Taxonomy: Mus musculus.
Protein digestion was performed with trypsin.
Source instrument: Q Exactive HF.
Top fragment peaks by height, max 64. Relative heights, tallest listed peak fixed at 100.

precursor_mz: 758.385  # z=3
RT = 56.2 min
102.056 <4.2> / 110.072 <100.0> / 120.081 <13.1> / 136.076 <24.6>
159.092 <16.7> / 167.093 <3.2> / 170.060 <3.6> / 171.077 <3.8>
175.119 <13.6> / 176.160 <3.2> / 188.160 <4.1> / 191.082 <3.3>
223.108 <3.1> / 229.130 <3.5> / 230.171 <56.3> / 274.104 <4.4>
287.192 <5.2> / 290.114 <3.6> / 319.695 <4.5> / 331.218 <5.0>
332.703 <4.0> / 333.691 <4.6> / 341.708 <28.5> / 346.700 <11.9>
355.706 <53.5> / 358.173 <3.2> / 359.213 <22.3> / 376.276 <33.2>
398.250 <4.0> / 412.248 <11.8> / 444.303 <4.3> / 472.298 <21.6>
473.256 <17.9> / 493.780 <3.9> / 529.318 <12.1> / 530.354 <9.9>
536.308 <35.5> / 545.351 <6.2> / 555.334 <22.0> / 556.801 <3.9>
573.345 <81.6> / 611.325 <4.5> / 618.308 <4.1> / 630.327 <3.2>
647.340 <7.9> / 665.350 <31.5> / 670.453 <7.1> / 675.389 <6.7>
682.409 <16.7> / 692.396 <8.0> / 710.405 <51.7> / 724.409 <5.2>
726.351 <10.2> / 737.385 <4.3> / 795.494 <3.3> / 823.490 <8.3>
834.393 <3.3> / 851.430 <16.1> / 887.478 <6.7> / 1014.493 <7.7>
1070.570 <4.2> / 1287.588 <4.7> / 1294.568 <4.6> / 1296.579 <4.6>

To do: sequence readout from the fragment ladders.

The uncharged mass of the precursor at m/z 758.385 (3+) is 2272.133 Da.

y ladder as read from the C-terminus, with water plus a proton (19.018) as the base:
y1 376.276: +357.258 = K(+229.16)
y2 536.308: +160.032 = C(+57.02)
y3 665.350: +129.042 = E
y4 851.430: +186.080 = W
y5 1014.493: +163.063 = Y
y? 1287.588: +273.095 = perhaps C(+57.02) + L/I, or S + W (order unknown)
Remainder from the last y ion to MH+: 985.55 = an unassigned stretch

Reading the b ions from the N-terminus, with a proton (1.007) as the start:
b1 359.213: +358.206 = E with the terminal +229.16
b2 472.298: +113.085 = L/I
b3 573.345: +101.047 = T
b4 710.405: +137.060 = H
b5 823.490: +113.085 = L/I

Between the cleavages of b 823.490 and y 1287.588, by the precursor mass: 163.07 = Y

These singly charged ions give only part of the sequence: [+229.1629]-ELTHLY(273.095 Da)YWEC[+57.0215]K[+229.1629]. Each L may be isoleucine.

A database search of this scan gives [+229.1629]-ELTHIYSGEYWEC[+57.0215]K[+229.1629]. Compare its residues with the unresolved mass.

The gap of 273.095 is SGE, calculated 273.096.
Calculated mass 2272.124 Da; observed 2272.133 Da.

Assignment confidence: confident, 99%
Peak assignments: 376.276 (y1) | 536.308 (y2) | 665.350 (y3) | 851.430 (y4) | 1014.493 (y5) | 1287.588 (y8) | 359.213 (b1) | 472.298 (b2) | 573.345 (b3) | 710.405 (b4) | 355.706 (b4^2) | 823.490 (b5) | 412.248 (b5^2) | 493.780 (b6^2) | 630.327 (b9^2) | 647.340 (y3-H2O) | 555.334 (b3-H2O) | 692.396 (b4-H2O) | 346.700 (b4-H2O^2) | 556.801 (b8-H2O^2) | 331.218 (a1) | 444.303 (a2) | 545.351 (a3) | 682.409 (a4) | 795.494 (a5) | 274.104 (int SGE) | 102.056 (E immonium) | 110.072 (H immonium) | 136.076 (Y immonium) | 159.092 (W immonium) | 230.171 (tag ion)